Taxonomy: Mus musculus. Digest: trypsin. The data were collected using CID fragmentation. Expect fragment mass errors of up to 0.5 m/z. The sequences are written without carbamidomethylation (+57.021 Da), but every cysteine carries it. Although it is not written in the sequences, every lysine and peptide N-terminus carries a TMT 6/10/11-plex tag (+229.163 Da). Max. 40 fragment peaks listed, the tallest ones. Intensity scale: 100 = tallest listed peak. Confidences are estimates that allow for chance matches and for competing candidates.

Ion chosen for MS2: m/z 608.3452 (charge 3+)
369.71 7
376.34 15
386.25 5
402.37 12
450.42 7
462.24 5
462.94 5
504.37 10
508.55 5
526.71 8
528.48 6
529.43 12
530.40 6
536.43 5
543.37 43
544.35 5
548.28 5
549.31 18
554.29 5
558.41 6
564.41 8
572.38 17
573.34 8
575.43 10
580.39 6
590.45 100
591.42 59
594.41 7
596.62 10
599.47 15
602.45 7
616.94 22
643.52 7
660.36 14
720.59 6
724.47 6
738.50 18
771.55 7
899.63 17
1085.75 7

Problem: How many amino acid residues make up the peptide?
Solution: Residues: 11.

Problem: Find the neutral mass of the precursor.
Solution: By the relation M = (m/z − 1.00728) × 3, M is 1822.014 Da.

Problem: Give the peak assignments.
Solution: 376.34 (y1 +K) | 504.37 (y2 +Q) | 738.50 (y4 +FS) | 462.94 (y5^2 +W) | 590.45 (y7^2 +QQ) | 530.40 (b3 +SNV) | 643.52 (b4 +I) | 771.55 (b5 +Q) | 386.25 (b5^2) | 899.63 (b6 +Q) | 450.42 (b6^2) | 1085.75 (b7 +W) | 543.37 (b7^2) | 616.94 (b8^2 +F) | 660.36 (b9^2 +S) | 724.47 (b10^2 +Q) | 720.59 (y4-H2O) | 602.45 (precursor-H2O^3)

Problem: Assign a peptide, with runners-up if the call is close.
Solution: SNVIQQWFSQK
Confidence: confident
Not ruled out: none